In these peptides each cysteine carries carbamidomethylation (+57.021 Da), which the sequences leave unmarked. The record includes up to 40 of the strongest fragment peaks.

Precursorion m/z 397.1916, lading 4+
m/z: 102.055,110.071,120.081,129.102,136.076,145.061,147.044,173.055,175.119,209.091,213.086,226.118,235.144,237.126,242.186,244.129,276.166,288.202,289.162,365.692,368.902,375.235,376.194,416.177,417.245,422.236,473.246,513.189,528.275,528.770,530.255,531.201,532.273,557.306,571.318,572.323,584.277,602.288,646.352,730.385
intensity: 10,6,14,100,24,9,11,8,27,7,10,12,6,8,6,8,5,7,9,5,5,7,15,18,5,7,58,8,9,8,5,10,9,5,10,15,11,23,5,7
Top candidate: N[Deamidated]GDKDPDLKEPSNR
How sure: 95%
Modifications: deamidation on N1
Chemical formula: C64H104N20O27
Error: -0.4 ppm
Bond coverage: 10 of 13
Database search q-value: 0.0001
Protein: AT-rich interactive domain-containing protein 4B (ARID4B, Q4LE39)
Location: 1197-1210
Species: Homo sapiens
Precursor neutral mass: 1584.737 Da
Order taken from the database: N1-G2, D3-K4, P6-D7
Annotated peaks:
imm(E): 102.055
a2: 145.061
b2: 173.055
y1: 175.119
int(DP): 213.086
y4(2+): 237.126
int(LK): 242.186
y6(3+): 244.129
y2: 289.162
y6(2+): 365.692
y3: 376.194
b4: 416.177
y7(2+): 422.236
y4: 473.246
b5-18: 513.189
y9(2+): 528.275
b5: 531.201
y5-18: 584.277
y5: 602.288
y6: 730.385

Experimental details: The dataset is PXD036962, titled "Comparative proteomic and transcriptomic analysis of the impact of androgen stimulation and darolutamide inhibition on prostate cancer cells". Derived from Homo sapiens. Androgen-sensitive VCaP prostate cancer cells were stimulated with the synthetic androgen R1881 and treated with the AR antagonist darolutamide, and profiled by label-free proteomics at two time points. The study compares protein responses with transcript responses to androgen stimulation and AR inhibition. The proteins had been digested by trypsin. The spectra come from Q Exactive Plus, and fragmentation was by HCD.